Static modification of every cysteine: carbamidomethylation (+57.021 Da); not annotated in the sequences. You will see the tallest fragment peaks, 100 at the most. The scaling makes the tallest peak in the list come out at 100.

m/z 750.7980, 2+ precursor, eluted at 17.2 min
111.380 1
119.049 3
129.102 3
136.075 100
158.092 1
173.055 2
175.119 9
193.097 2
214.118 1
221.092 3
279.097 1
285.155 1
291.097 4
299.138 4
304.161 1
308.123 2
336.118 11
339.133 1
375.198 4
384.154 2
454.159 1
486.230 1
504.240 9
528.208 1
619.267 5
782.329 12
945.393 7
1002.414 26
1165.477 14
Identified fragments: 175.119 -> y1, 304.161 -> y2, 375.198 -> y3, 504.240 -> y4, 619.267 -> y5, 782.329 -> y6, 945.393 -> y7, 1002.414 -> y8, 1165.477 -> y9, 173.055 -> b2, 336.118 -> b3, 158.092 -> y1-NH3, 486.230 -> y4-H2O, 308.123 -> a3, 193.097 -> internal GY-CO, 221.092 -> internal GY, 279.097 -> internal YD, 384.154 -> internal GYY, 136.075 -> imm Y
Likeliest peptide: DGYYGYYDEAER 0.99
Mods: none
Elemental formula: C67H85N15O25
Calculated mass: 1499.5841 Da
Mass error: -1.8 ppm
Protein match: Glycogen synthase (glgA, A3DC42)
Residues: 99-110
Species: Acetivibrio thermocellus
Neutral mass: 1499.581 Da
Residues the ladder does not order: D1-G2

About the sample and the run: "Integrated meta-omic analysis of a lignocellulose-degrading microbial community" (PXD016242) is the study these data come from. Conditions of this sample: organism: SEM1b microbial consortium (Ruminiclostridium thermocellum, Coprothermobacter proteolyticus, Methanothermobacter thermautotrophicus and others); material: cells from culture; medium: spruce cellulose medium; time: 18 h. Peptides were produced with trypsin as the protease. Run on Q Exactive, fragmented with HCD.